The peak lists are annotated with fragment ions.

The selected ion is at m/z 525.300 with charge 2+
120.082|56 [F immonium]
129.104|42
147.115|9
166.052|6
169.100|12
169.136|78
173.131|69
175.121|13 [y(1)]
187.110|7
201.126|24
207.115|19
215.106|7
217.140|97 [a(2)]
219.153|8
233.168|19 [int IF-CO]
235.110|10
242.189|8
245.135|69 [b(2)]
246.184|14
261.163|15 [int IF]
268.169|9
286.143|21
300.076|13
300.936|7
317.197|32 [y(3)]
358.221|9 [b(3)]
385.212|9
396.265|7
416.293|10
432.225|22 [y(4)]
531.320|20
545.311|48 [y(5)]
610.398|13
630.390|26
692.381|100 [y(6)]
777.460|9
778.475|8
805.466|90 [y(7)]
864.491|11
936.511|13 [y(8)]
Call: LMIFIDAAR
Conf.: 99%
Modifications: none; Molecular formula: C48H80N12O12S; Theoretical neutral mass: 1048.5739 Da; Bond coverage: 7 of 8; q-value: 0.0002; Residues the ladder does not order: none
Further peaks fit a co-eluting peptide: SIIKPAVSFVDAVVK, 3+, precursor 524.99. Ions: y(1) 147.12, b(2) 201.13, y(2) 246.18, y(4) 416.29, y(5) 531.32, b(6) 610.40, y(6) 630.39, y(7) 777.46, y(8) 864.49

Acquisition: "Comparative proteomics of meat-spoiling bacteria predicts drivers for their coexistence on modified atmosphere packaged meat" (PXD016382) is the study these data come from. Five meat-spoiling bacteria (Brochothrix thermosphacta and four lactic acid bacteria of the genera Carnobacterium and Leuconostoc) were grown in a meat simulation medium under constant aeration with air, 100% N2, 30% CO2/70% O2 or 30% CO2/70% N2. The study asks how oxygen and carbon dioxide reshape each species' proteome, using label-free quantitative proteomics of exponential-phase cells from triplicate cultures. Digestion of the proteins employed trypsin. Instrument: Q Exactive HF-X; fragmentation: HCD.